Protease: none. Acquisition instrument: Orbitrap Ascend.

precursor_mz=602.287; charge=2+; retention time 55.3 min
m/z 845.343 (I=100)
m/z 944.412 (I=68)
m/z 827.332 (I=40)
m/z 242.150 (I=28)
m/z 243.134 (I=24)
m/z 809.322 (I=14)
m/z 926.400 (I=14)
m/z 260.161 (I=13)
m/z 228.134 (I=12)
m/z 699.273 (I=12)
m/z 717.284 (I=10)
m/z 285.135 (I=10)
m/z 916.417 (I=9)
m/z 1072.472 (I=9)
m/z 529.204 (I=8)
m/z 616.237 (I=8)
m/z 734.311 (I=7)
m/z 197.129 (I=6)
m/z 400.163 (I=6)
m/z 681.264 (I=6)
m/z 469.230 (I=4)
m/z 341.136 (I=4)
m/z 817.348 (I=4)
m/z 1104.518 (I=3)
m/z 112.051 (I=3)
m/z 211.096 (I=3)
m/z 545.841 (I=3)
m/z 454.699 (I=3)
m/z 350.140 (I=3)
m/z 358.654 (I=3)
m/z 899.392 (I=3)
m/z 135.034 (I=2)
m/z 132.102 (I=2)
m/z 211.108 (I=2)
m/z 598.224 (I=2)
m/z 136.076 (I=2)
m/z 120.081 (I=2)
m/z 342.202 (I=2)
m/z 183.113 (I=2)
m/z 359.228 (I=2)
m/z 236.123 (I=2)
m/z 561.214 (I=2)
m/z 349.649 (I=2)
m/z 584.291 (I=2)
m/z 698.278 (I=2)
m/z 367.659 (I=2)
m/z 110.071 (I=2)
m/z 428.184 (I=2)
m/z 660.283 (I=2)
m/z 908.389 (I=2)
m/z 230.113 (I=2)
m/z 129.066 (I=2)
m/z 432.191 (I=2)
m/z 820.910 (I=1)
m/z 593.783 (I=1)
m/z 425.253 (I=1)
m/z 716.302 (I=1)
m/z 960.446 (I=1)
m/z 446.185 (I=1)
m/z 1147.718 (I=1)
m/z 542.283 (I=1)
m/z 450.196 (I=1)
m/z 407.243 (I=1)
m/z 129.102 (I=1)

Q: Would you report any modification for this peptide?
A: The answer is no.

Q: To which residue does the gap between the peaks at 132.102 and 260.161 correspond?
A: gap=128.059; residue=glutamine (Q); residue mass=128.059

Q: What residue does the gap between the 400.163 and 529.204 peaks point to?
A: gap=129.041; residue=glutamate (E); residue mass=129.043

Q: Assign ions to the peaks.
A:
132.102	y1 +L
260.161	y2 +Q
359.228	y3 +V
285.135	b2 +FH
400.163	b3 +D
529.204	b4 +E
616.237	b5 +S
717.284	b6 +T
845.343	b7 +Q
944.412	b8 +V
1072.472	b9 +Q
242.150	y2-H2O
243.134	y2-NH3
342.202	y3-NH3
598.224	b5-H2O
699.273	b6-H2O
350.140	b6-H2O^2
827.332	b7-H2O
926.400	b8-H2O
817.348	a7
916.417	a8
228.134	internal QV
230.113	internal TQ
110.071	immonium H
120.081	immonium F

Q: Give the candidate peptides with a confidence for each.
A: FHDESTQVQL
Assignment confidence: very high

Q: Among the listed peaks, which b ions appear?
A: b2, b3, b4, b5, b6, b7, b8 and b9.

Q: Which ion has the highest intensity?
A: Identity of m/z 845.343: b7 - the first 7 residues (FHDESTQ), charge 1+.

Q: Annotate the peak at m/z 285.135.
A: The peak at m/z 285.135 is b2: the first 2 residues (FH), charge 1+.